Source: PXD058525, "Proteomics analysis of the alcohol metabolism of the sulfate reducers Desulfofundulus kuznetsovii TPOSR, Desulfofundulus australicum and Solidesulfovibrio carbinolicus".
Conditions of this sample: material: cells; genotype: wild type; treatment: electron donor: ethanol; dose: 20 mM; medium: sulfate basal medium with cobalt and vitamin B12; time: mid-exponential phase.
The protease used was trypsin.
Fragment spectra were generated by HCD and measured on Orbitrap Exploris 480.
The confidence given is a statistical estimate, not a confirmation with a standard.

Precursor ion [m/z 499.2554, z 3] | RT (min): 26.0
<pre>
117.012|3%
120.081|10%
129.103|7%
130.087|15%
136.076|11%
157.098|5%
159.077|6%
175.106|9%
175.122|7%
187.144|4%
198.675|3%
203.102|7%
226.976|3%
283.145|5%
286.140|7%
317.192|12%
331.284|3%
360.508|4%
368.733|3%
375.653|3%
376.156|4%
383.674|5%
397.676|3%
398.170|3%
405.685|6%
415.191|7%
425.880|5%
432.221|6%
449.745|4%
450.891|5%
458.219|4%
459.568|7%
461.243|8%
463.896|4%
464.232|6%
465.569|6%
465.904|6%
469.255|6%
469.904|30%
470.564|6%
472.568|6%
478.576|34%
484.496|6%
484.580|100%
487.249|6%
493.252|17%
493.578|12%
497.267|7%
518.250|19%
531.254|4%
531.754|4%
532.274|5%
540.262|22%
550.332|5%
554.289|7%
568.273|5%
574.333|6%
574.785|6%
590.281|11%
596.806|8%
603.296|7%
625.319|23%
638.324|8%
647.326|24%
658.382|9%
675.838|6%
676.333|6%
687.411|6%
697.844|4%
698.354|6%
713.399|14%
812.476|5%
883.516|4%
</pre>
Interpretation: no confident match
Observed mass: 1494.744 Da